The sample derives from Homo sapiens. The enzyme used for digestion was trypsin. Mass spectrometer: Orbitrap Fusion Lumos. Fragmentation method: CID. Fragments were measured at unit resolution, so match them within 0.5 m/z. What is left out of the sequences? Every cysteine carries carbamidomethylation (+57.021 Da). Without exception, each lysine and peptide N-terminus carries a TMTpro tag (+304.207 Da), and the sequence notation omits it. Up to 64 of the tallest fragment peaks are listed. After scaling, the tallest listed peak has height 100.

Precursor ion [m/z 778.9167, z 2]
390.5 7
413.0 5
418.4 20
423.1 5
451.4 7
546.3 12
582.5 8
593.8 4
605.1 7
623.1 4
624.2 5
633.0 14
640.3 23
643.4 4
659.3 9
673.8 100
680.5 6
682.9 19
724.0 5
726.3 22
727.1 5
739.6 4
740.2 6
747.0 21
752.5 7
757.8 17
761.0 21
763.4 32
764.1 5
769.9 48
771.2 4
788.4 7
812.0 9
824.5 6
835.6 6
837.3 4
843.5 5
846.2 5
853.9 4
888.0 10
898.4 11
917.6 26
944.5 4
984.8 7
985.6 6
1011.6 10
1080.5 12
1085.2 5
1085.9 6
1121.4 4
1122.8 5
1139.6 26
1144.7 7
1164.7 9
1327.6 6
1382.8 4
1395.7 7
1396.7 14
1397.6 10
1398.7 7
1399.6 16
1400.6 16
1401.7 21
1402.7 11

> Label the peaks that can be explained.
640.3 -> y_5 | 898.4 -> y_7 +EE | 1011.6 -> y_8 +L | 1139.6 -> y_9 +Q | 418.4 -> b_1 +I | 546.3 -> b_2 +Q | 788.4 -> b_4 +LE | 917.6 -> b_5 +E | 1080.5 -> b_6 +Y | 1382.8 -> b_9 +SNT | 769.9 -> precursor-H2O 2+

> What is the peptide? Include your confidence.
IQLEEYSNTR
Confidence: firm

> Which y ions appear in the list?
y5, y7, y8 and y9.

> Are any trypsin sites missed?
Zero.

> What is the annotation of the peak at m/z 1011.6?
m/z: 1011.6 | Ion: y_8 | Description: the last 8 residues (LEEYSNTR), charge 1+

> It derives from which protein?
Cyclic GMP-AMP synthase (CGAS, Q8N884), residues 237 to 246.